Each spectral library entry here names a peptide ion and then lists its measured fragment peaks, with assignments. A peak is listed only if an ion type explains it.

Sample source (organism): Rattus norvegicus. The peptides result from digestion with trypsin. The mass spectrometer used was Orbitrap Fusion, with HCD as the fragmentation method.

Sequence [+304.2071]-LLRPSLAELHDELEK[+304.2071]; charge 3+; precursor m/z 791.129
[251.1503]=8 [internal-LH]
[253.0932]=21 [internal-HD]
[305.2144]=37 [intact tag]
[418.2986]=27 [b1+]
[451.3199]=100 [y1+]
[531.3826]=12 [b2+]
[537.7912]=26 [y6++]
[580.3625]=46 [y2+]
[592.8697]=43 [b8++]
[649.4125]=20 [b9++]
[670.4567]=16 [b3-NH3+]
[687.4834]=11 [b3+]
[693.4466]=20 [y3+]
[717.9418]=22 [b10++]
[766.9482]=9 [b11-NH3++]
[775.4545]=61 [b11++]
[775.9556]=74 [b11++ isotope]
[822.4893]=31 [y4+]
[839.9755]=35 [b12++]
[840.4777]=43 [b12++ isotope]
[937.5154]=32 [y5+]
[961.0380]=13 [b14++]
[961.5433]=19 [b14++ isotope]
[1074.5750]=14 [y6+]
[1156.7377]=16 [a8+]
[1167.7074]=8 [b8-NH3+]
[1184.7313]=47 [b8+]
[1269.8214]=15 [a9+]
[1297.8157]=22 [b9+]
[1549.8994]=9 [b11+]
[1550.9053]=10 [b11+ isotope]
Conf.: confident

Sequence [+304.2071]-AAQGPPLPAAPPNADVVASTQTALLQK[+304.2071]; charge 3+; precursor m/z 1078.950
[141.1022]=7 [internal-PA-CO]
[169.0971]=12 [internal-PA]
[212.1028]=9 [internal-PN]
[240.1341]=14 [internal-PAA]
[283.1400]=9 [internal-QGP]
[305.2143]=28 [intact tag]
[308.1969]=6 [internal-PPL]
[309.1556]=16 [internal-PPN]
[348.2564]=15 [a1+]
[376.2514]=30 [b1+]
[380.1928]=24 [internal-QGPP]
[398.1669]=15 [internal-PNAD]
[447.2886]=22 [b2+]
[451.3198]=85 [y1+]
[476.2861]=7 [internal-PPLPA]
[495.2197]=78 [internal-PPNAD]
[547.3235]=13 [internal-PPLPAA]
[561.3673]=11 [y2-H2O+]
[562.3522]=18 [y2-NH3+]
[575.3471]=68 [b3+]
[579.3784]=71 [y2+]
[594.2880]=47 [internal-PPNADV]
[632.3684]=79 [b4+]
[692.4625]=50 [y3+]
[729.4217]=10 [b5+]
[805.5468]=33 [y4+]
[876.5829]=18 [y5+]
[911.5633]=31 [a7+]
[922.5334]=7 [b7-NH3+]
[939.5581]=100 [b7+]
[977.6321]=16 [y6+]
[1029.0806]=13 [y17++]
[1107.6477]=35 [b9+]
[1150.6899]=8 [a10+]
[1178.6852]=91 [b10+]
[1293.7688]=11 [y9+]
[1463.8737]=7 [y11+]
Conf.: confident

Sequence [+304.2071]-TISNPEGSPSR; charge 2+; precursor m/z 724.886
[158.0924]=8 [y1-NH3+]
[175.1189]=54 [y1+]
[305.2141]=26 [intact tag]
[342.1772]=61 [y3-NH3+]
[359.2037]=31 [y3+]
[371.1559]=11 [internal-PEGS]
[406.2617]=44 [b1+]
[446.2359]=8 [y4+]
[501.3359]=10 [b2-H2O+]
[503.2573]=100 [y5+]
[519.3459]=20 [b2+]
[606.3782]=17 [b3+]
[711.3440]=8 [y7-H2O+]
[712.3253]=22 [y7-NH3+]
[715.8803]=20 [prec-H2O++]
[720.4210]=55 [b4+]
[729.3528]=55 [y7+]
[826.3676]=15 [y8-NH3+]
[843.3962]=14 [y8+]
[918.5217]=9 [a6+]
[930.4264]=30 [y9+]
[946.5148]=23 [b6+]
[1043.5095]=28 [y10+]
[1090.5680]=14 [b8+]
Conf.: confident